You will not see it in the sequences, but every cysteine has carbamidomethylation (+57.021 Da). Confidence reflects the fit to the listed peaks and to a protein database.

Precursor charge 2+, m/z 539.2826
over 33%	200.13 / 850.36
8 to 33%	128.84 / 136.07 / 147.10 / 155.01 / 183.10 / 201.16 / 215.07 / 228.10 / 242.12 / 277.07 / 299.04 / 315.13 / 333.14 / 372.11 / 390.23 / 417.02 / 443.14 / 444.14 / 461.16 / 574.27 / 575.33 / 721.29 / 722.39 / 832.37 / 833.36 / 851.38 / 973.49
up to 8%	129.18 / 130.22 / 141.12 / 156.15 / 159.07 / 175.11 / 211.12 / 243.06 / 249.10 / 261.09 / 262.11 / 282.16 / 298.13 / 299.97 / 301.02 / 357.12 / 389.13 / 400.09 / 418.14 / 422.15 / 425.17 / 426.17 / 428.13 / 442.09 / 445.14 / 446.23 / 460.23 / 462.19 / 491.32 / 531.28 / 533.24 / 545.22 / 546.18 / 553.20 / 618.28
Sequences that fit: {"NIEFIQADK": 0.99}
Molecular formula: C48H76N12O16 | Calculated mass: 1076.5502 Da | Precursor mass error: +0.4 ppm | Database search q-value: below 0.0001 | Source protein: Uncharacterized protein (Tery_3158, Q10ZN8) | Protein positions: 488-496 | Organism: Trichodesmium erythraeum
Peak identities: y1 (147.10), a2 (200.13), b2-NH3 (211.12), b2 (228.10), y2 (262.11), y3-H2O (315.13), y3 (333.14), b3 (357.12), y4-H2O (443.14), y4-NH3 (444.14), y4-NH3 isotope (445.14), y4 (461.16), y4 isotope (462.19), y5 (574.27), y5 isotope (575.33), y6 (721.29), y6 isotope (722.39), y7-H2O (832.37), y7 (850.36), y7 isotope (851.38)

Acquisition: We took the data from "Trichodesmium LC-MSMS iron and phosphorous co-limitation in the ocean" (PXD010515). Source organism: Trichodesmium erythraeum IMS101. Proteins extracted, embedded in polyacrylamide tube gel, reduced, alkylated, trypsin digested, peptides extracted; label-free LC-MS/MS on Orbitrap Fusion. Recorded for this sample: strain: IMS101. The proteins had been digested by trypsin. Instrument of acquisition: Orbitrap Fusion. Fragments were measured at unit resolution, so match them within 0.5 m/z.